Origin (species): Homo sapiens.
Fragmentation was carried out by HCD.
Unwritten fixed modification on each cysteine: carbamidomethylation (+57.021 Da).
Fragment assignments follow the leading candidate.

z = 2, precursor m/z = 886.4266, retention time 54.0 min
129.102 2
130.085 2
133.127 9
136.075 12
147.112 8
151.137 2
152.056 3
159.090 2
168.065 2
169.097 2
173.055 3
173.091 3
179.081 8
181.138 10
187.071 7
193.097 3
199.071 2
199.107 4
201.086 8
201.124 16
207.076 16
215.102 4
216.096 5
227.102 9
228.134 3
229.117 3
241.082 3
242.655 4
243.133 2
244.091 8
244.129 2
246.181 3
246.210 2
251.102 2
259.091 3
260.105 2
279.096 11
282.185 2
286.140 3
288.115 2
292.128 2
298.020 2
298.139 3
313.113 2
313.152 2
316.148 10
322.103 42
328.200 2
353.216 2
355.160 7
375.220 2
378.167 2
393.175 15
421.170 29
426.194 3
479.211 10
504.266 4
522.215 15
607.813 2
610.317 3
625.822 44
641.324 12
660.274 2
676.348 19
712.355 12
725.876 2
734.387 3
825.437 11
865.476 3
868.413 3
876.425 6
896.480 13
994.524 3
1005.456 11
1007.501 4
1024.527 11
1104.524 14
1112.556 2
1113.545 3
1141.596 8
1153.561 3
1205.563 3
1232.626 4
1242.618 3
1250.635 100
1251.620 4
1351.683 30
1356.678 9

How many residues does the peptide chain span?
15 residues long.

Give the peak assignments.
147.112 y1 +K | 246.181 y2 +V | 375.220 y3 +E | 504.266 y4 +E | 641.324 y5 +H | 712.355 y6 +A | 825.437 y7 +L | 896.480 y8 +A | 1024.527 y9 +Q | 1250.635 y11 +PE | 625.822 y11++ | 1351.683 y12 +T | 676.348 y12++ | 725.876 y13++ +V | 207.076 b1 +[Carbamyl]-Y | 322.103 b2 +D | 421.170 b3 +V | 522.215 b4 +T | 129.102 y1-H2O | 130.085 y1-NH3 | 1007.501 y9-NH3 | 1232.626 y11-H2O | 179.081 a1 | 393.175 a3 | 199.107 int. TP | 201.124 int. VT | 215.102 int. DV | 227.102 int. PE | 229.117 int. EV | 241.082 int. EE-H2O | 259.091 int. EE | 298.139 int. DVT-H2O | 316.148 int. DVT | 355.160 int. PEQ | 426.194 int. PEQA | 610.317 int. PEQALA | 136.075 imm Y

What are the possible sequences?
[Carbamyl]-YDVTPEQALAHEEVK - 99%

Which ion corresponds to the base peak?
The peak at m/z 1250.635 is y11: the last 11 residues (PEQALAHEEVK), charge 1+.